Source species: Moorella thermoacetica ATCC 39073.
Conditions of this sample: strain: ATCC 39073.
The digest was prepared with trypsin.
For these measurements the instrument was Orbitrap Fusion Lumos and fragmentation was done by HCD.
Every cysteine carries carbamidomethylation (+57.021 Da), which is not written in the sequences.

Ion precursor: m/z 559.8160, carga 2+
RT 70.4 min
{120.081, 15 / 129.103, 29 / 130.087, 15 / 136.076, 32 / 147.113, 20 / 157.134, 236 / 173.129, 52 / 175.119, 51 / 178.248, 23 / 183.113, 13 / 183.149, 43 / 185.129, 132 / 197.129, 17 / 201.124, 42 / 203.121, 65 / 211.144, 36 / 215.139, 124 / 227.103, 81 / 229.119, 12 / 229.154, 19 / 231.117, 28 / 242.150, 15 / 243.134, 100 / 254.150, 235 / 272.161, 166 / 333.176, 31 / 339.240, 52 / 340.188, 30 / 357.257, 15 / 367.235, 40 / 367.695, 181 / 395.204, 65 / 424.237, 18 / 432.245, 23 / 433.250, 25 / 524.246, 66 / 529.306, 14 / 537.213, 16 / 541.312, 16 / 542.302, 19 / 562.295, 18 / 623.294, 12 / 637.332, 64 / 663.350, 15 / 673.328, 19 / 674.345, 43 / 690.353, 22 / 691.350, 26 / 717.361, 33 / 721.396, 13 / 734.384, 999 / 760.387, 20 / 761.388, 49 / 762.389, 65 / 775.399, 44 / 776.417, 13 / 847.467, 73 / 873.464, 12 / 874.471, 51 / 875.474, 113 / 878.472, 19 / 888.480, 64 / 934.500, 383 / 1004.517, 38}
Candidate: ALSLPLEYGR
Estimated confidence: 99%
Modifications: none
Elemental formula: C51H83N13O15
Calculated mass: 1117.6132 Da
Cleavages seen: 7 of 9
From protein: Xylose isomerase (Moth_2026, Q2RGW7)
Location: 253-262
Taxon: Moorella thermoacetica
Neutral mass: 1117.617 Da
Order not shown by the fragments: A1-L2, Y8-G9
Marked peaks: 136.076 immonium Y; 157.134 a2; 173.129 int(LS-CO); 175.119 y1; 183.113 int(LS-H2O); 183.149 int(LP-CO); 185.129 b2; 201.124 int(LS); 211.144 int(LP); 215.139 int(LE-CO); 243.134 int(LE); 254.150 b3-H2O; 272.161 b3; 340.188 int(PLE); 367.235 b4-H2O; 367.695 y6++; 395.204 y3; 424.237 y7++; 524.246 y4; 637.332 y5; 717.361 y6-NH3; 734.384 y6; 847.467 y7; 934.500 y8